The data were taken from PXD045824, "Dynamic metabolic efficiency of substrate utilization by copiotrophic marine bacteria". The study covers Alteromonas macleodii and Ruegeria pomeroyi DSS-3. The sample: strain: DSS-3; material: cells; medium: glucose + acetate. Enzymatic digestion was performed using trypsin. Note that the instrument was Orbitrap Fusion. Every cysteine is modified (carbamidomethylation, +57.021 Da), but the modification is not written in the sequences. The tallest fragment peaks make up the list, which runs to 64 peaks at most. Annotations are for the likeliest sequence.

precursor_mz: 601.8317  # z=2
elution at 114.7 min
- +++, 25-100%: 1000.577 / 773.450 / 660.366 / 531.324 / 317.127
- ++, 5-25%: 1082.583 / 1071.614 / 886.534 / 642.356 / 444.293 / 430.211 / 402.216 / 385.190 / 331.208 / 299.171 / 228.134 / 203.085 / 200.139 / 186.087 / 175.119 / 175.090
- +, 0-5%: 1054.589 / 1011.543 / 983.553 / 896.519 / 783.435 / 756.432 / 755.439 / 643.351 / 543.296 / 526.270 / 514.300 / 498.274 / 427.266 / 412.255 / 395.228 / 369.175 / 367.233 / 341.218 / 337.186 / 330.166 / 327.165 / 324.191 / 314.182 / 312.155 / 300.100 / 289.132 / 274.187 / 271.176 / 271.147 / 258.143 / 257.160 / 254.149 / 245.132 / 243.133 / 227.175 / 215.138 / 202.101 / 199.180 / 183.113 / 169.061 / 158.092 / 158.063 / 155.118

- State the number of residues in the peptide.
  11 amino acid residues.

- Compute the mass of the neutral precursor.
  1201.649 Da [(m/z − 1.00728) × 2].

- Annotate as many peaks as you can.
  158.092 -> y1-17; 175.090 -> a2; 175.119 -> y1; 186.087 -> int. AN; 199.180 -> int. IL-28; 200.139 -> int. NI-28; 203.085 -> b2; 215.138 -> int. LE-28; 227.175 -> int. IL; 228.134 -> int. NI; 243.133 -> int. LE; 257.160 -> y2-17; 258.143 -> int. SLG; 274.187 -> y2; 289.132 -> a3; 299.171 -> int. ANI; 300.100 -> b3-17; 312.155 -> int. LES-18; 314.182 -> y3-17; 317.127 -> b3; 330.166 -> int. LES; 331.208 -> y3; 341.218 -> int. NIL; 402.216 -> a4; 412.255 -> int. ANIL; 427.266 -> y4-17; 430.211 -> b4; 444.293 -> y4; 514.300 -> y5-17; 526.270 -> b5-17; 531.324 -> y5; 543.296 -> b5; 642.356 -> y6-18; 660.366 -> y6; 755.439 -> y7-18; 773.450 -> y7; 886.534 -> y8; 983.553 -> y9-17; 1000.577 -> y9; 1054.589 -> y10-17; 1071.614 -> y10

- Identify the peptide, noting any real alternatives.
  MANILESLGVR - 99%

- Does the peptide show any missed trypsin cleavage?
  No missed sites.

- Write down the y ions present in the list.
  y1, y2, y3, y4, y5, y6, y7, y8, y9 and y10.

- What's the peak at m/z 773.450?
  m/z 773.450 is assigned as y7, that is, the last 7 residues (LESLGVR), charge 1+.